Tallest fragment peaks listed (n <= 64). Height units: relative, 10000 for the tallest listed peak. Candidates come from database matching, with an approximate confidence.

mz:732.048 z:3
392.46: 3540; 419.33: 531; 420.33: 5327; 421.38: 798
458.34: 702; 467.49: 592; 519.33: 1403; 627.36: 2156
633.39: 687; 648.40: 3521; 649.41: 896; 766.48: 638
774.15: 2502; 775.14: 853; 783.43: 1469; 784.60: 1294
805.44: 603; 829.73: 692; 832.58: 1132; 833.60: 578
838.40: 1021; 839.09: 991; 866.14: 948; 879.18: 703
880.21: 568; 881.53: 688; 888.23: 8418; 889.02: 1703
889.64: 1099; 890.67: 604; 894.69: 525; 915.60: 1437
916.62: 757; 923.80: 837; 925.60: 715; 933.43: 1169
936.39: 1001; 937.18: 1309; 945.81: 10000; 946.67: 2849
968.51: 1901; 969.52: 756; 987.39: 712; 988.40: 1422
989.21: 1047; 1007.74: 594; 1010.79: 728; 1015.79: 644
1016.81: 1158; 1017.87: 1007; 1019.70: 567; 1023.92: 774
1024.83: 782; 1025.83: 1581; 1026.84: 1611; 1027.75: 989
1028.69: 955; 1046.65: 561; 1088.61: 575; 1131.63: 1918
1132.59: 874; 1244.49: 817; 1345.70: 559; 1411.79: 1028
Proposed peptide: [iTRAQ8plex]-DVEALTLYSDRYTTSR, confident
Modifications: an iTRAQ 8-plex tag on the N-terminus | Calculated mass: 2193.1220 Da | Measured neutral mass: 2193.122 Da
Fragment assignments:
- y6++ or a1, 392.46
- b1, 420.33
- b1 isotope, 421.38
- b2, 519.33
- y5, 627.36
- b3, 648.40
- b3 isotope, 649.41
- y6-NH3, 766.48
- y13++, 774.15
- y6, 783.43
- b5, 832.58
- b5 isotope, 833.60
- y14++, 838.40
- b12++, 866.14
- y15-H2O++, 879.18
- y7-NH3, 881.53
- y15++, 888.23
- b6-H2O, 915.60
- b6, 933.43
- y8-NH3, 968.51
- y8-NH3 isotope, 969.52
- b15++, 1010.79
- b7, 1046.65
- y11-NH3, 1345.70
- b10, 1411.79

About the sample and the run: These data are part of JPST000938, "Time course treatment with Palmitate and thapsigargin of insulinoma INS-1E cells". In terms of species, the sample is from Rattus rattus. Sample details: material: INS-1E insulinoma cells; strain: INS-1E. Digestion was done with trypsin. The instrument in this experiment was LTQ Orbitrap Velos; ions were fragmented by CID. MS2 resolution: low (0.5 m/z tolerance).